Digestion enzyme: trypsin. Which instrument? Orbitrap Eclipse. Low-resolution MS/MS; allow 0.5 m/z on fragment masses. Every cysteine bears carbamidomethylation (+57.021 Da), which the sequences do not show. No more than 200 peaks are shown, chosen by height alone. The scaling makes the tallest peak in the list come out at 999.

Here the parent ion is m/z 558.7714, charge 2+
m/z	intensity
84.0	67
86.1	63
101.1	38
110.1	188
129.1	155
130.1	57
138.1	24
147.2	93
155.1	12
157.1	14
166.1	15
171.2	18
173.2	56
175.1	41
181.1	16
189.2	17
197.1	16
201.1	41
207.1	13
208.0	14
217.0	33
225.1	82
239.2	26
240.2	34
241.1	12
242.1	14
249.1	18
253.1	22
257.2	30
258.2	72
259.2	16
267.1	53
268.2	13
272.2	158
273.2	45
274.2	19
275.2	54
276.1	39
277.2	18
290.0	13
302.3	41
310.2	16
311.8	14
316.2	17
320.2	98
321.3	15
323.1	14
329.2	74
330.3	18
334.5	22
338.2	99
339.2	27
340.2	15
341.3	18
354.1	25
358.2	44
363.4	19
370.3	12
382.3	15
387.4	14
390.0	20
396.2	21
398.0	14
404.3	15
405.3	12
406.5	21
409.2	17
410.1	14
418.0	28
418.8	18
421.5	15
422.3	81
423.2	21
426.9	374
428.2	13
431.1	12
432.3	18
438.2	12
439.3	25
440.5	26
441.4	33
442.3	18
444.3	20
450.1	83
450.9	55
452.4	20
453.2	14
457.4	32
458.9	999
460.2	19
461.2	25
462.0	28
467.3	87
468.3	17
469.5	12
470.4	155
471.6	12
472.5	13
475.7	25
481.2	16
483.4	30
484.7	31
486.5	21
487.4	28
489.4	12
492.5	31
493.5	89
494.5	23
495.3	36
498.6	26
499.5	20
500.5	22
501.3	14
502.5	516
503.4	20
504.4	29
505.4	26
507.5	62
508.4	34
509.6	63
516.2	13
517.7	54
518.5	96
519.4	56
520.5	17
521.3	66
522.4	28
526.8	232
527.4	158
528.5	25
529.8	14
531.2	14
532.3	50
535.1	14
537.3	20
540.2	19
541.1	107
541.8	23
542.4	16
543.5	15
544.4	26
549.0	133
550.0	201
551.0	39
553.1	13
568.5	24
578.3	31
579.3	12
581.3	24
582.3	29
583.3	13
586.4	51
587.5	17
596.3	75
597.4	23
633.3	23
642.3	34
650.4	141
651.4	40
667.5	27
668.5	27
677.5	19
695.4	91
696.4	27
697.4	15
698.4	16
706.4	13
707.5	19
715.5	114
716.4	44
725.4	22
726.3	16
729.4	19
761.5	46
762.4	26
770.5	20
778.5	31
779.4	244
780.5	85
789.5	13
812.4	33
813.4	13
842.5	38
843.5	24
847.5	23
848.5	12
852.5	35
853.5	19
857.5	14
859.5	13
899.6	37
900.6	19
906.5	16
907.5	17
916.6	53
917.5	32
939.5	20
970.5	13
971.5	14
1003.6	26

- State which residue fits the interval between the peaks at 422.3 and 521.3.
  A residue mass of 99.1, that of valine (V), matches the observed gap of 99.0.

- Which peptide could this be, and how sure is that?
  LSHEEVM(ox)QK
ID confidence: 0.99

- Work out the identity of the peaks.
  imm. H (110.1); y1-H2O (129.1); y1 (147.2); a2 (173.2); b2 (201.1); y2-H2O (257.2); y2-NH3 (258.2); y2 (275.2); b3-H2O (320.2); b3 (338.2); y3 (422.3); y3 13C (423.2); y7^2 (458.9); b4 (467.3); b4 13C (468.3); y8-H2O^2 (493.5); y8^2 (502.5); y4 (521.3); y4 13C (522.4); precursor-H2O^2 (550.0); b5-H2O (578.3); b5-H2O 13C (579.3); b5 (596.3); b5 13C (597.4); y5-NH3 (633.3); y5 (650.4); y5 13C (651.4); b6 (695.4); b6 13C (696.4); y6 (779.4); y6 13C (780.5); b7 (842.5); b7 13C (843.5); y8 (1003.6)

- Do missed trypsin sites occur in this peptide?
  There are none.